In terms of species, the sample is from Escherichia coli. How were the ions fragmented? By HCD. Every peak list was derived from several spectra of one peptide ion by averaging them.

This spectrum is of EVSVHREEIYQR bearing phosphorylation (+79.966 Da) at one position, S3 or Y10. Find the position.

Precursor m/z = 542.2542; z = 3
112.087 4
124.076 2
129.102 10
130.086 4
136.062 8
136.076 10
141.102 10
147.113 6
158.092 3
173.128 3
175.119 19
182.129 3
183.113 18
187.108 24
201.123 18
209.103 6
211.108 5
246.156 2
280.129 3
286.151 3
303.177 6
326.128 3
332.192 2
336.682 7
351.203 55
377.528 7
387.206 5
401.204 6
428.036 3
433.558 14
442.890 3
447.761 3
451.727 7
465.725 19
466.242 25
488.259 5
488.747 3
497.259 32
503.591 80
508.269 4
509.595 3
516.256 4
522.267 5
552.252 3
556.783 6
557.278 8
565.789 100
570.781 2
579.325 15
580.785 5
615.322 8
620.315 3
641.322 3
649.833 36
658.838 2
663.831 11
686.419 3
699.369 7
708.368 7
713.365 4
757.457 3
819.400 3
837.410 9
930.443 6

Assigned site S3: EVS(ph)VHREEIYQR. The fragment evidence, y3 at 466.242, y7^2+ at 497.259 and y8^2+ at 565.789, agrees with S3 but not with Y10.

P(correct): 0.99
Ions assigned: 175.119 y1; 303.177 y2; 466.242 y3; 579.325 y4; 708.368 y5; 837.410 y6; 497.259 y7^2+; 565.789 y8^2+; 615.322 y9^2+; 158.092 y1-NH3; 286.151 y2-NH3; 488.259 y7-H2O^2+; 488.747 y7-NH3^2+; 556.783 y8-H2O^2+; 557.278 y8-NH3^2+; 649.833 y10-H3PO4^2+; 699.369 y11-H3PO4^2+; 211.108 b2-H2O; 201.123 a2; 509.595 parent-H3PO4^3+; 552.252 int. HREE; 112.087 imm(R-NH3); 136.076 imm(Y)